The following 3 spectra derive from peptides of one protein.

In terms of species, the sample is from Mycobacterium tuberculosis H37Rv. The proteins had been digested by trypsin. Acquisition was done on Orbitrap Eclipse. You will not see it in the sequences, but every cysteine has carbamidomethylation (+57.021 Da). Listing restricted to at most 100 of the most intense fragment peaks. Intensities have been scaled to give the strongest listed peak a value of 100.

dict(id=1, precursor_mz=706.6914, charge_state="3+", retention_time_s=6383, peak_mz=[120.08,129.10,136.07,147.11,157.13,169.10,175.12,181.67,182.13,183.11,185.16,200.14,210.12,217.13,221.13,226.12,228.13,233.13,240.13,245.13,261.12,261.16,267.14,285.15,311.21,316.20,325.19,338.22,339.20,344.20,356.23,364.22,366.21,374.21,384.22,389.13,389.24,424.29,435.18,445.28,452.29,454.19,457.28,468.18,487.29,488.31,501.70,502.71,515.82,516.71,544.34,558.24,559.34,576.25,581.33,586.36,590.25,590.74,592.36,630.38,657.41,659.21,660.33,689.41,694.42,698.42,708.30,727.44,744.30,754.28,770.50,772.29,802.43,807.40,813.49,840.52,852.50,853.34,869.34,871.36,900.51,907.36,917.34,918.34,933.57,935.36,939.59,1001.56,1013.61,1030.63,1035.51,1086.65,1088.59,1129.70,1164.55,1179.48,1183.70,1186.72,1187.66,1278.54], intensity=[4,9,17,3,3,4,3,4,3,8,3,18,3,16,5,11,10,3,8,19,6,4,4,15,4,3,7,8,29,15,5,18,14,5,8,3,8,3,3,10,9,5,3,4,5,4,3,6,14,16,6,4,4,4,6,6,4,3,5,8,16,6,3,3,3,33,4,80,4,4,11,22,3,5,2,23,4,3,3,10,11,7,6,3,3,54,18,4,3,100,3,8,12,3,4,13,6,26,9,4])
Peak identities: y1 +K = 147.11 | y3 +LE = 389.24 | y4 +V = 488.31 | y5 +A = 559.34 | y6 +A = 630.38 | y7 +P = 727.44 | y7++ = 364.22 | y8 +L = 840.52 | y9 +V = 939.59 | y10 +F = 1086.65 | y11 +P = 1183.70 | y11++ = 592.36 | b6 = 659.21 | b7 +L = 772.29 | b8 +Y = 935.36 | b8++ = 468.18 | b9++ +P = 516.71 | b10 +F = 1179.48 | b10++ = 590.25 | b11 +V = 1278.54 | y1-H2O = 129.10 | b7-CH4SO = 708.30 | b7-H2O = 754.28 | b8-CH4SO = 871.36 | b8-H2O = 917.34 | a7 = 744.30 | a8 = 907.36 | internal-PAA = 240.13 | internal-PAAV = 339.20 | internal-PFV = 344.20 | internal-LYP = 374.21 | internal-PAAVL = 452.29 | internal-PFVL = 457.28 | internal-PAAVLE = 581.33 | imm(F) = 120.08 | imm(Y) = 136.07
Peptide: SM[Oxidation]GHDDLYPFVLPAAVLEK
Assignment confidence: very high
Further peaks fit a co-eluting peptide: QVGVPYILVALNK/2 at m/z 707.43, with b2 = 228.13 | y2 = 261.16 | b3 = 285.15 | b4 = 384.22 | y4 = 445.28 | y5 = 544.34 | y9 = 1030.63 | y10 = 1129.70 | y11 = 1186.72

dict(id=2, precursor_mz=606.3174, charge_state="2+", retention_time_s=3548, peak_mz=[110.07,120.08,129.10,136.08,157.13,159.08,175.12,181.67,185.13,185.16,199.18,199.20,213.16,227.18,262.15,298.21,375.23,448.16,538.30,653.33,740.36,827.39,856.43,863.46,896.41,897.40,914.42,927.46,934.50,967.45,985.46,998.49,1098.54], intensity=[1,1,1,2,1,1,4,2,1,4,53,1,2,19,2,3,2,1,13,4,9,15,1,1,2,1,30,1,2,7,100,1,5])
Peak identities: y1 +R = 175.12 | y2 +S = 262.15 | y3 +L = 375.23 | y4 +Y = 538.30 | y5 +D = 653.33 | y6 +S = 740.36 | y7 +S = 827.39 | y8 +S = 914.42 | y9 +A = 985.46 | y10 +I = 1098.54 | b2 +LI = 227.18 | b3 +A = 298.21 | y8-H2O = 896.41 | y8-NH3 = 897.40 | y9-H2O = 967.45 | a2 = 199.18 | internal-IA-CO = 157.13 | internal-AS = 159.08 | internal-IA = 185.13 | imm(Y) = 136.08
Peptide: LIASSSDYLSR
Assignment confidence: very high

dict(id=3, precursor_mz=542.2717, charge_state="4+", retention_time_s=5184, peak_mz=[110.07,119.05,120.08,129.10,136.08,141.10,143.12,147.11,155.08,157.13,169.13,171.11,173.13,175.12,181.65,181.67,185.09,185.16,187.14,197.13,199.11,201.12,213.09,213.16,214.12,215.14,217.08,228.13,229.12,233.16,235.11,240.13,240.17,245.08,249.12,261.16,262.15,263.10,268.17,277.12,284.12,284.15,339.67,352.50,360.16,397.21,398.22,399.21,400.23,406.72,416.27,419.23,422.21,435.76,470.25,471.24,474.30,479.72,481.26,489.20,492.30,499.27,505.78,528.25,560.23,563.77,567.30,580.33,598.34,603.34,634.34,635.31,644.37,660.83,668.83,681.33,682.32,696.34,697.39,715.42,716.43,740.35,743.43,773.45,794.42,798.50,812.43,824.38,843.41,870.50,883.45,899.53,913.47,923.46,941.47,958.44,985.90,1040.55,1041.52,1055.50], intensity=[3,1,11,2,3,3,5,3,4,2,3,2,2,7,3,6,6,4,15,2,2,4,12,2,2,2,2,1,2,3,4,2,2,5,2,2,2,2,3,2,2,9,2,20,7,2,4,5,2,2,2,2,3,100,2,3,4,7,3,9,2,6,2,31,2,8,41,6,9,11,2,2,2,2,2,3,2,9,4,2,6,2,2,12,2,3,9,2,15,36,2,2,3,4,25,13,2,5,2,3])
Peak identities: y1 +R = 175.12 | y2 +S = 262.15 | y3 +H = 399.21 | y4 +A = 470.25 | y5 +P = 567.30 | y5++ = 284.15 | y6 +E = 696.34 | y7 +F = 843.41 | y7++ = 422.21 | y8 +D = 958.44 | y8++ = 479.72 | y9 +P = 1055.50 | y9++ = 528.25 | y9+++ = 352.50 | y10++ +A = 563.77 | b2 +FI = 261.16 | b3 +H = 398.22 | b4 +T = 499.27 | b5 +V = 598.34 | b6 +V = 697.39 | b7 +D = 812.43 | b7++ = 406.72 | b8 +E = 941.47 | b8++ = 471.24 | b9 +V = 1040.55 | y6-H2O++ = 339.67 | b4-H2O = 481.26 | b5-H2O = 580.33 | b7-H2O = 794.42 | b8-H2O = 923.46 | a2 = 233.16 | a8 = 913.47 | internal-VA-CO = 143.12 | internal-VA = 171.11 | internal-TV-CO = 173.13 | internal-PD-CO = 185.09 | internal-TV = 201.12 | internal-PD = 213.09 | internal-DE-CO = 217.08 | internal-EV = 229.12 | internal-DF-CO = 235.11 | internal-DE = 245.08 | internal-FE-CO = 249.12 | internal-DF = 263.10 | internal-VAP = 268.17 | internal-FE = 277.12 | internal-APD = 284.12 | internal-PDF = 360.16 | internal-EVAP = 397.21 | internal-PDFE = 489.20 | imm(H) = 110.07 | imm(F) = 120.08
Peptide: FIHTVVDEVAPDFEPAHSR
Assignment confidence: very high
Further peaks fit a co-eluting peptide: TLPGIEVLSR/2 at m/z 542.82, with b2 = 215.14 | y4 = 474.30 | y6 = 716.43 | y7 = 773.45 | y8 = 870.50

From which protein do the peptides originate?
Uncharacterized protein Rv2568c (Rv2568c, P9WL95).

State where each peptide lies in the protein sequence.
LIASSSDYLSR (185-195), SMGHDDLYPFVLPAAVLEK (299-317), FIHTVVDEVAPDFEPAHSR (320-338).

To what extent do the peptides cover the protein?
49 of its 341 residues (14%).